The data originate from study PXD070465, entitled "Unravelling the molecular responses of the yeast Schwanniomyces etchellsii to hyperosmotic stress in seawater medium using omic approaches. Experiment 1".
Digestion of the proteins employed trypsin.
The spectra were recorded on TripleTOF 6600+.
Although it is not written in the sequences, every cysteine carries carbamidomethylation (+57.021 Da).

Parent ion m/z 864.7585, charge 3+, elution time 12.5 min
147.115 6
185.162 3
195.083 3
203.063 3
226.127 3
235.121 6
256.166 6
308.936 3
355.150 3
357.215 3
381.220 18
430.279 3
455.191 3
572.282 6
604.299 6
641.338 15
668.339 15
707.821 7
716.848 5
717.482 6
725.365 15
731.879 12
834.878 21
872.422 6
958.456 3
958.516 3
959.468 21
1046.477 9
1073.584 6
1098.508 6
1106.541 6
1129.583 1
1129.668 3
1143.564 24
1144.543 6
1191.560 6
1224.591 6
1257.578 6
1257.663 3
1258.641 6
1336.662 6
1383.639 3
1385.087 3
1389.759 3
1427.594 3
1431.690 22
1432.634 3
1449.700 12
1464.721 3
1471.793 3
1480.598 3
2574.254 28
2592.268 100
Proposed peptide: QIDELRAEHDKNPSGFNPYPHK
How sure: strong
Modified residues: none
Molecular formula: C114H170N34O36
Calculated mass: 2591.2517 Da
Intensity explained: 58%
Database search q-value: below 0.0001
Order not fixed by the main ion series: Q1-D10, P13-S14, G15-N17, P18-Y19, P20-H21
Fragment ions:
147.115 6 y1
185.162 3 ?
195.083 3 ?
203.063 3 ?
226.127 3 ?
235.121 6 ?
256.166 6 ?
308.936 3 ?
355.150 3 ?
357.215 3 ?
381.220 18 y3
430.279 3 ?
455.191 3 ?
572.282 6 y10(2+)
604.299 6 b10(2+)
641.338 15 y5
668.339 15 b11(2+)
707.821 7 ?
716.848 5 b12-17(2+)
717.482 6 ?
725.365 15 b12(2+)
731.879 12 ?
834.878 21 ?
872.422 6 ?
958.456 3 ?
958.516 3 ?
959.468 21 y8
1046.477 9 ?
1073.584 6 ?
1098.508 6 ?
1106.541 6 b19(2+)
1129.583 1 ?
1129.668 3 ?
1143.564 24 y10
1144.543 6 ?
1191.560 6 ?
1224.591 6 ?
1257.578 6 y11
1257.663 3 ?
1258.641 6 ?
1336.662 6 ?
1383.639 3 ?
1385.087 3 ?
1389.759 3 ?
1427.594 3 ?
1431.690 22 b12-18
1432.634 3 ?
1449.700 12 b12
1464.721 3 ?
1471.793 3 ?
1480.598 3 ?
2574.254 28 ?
2592.268 100 p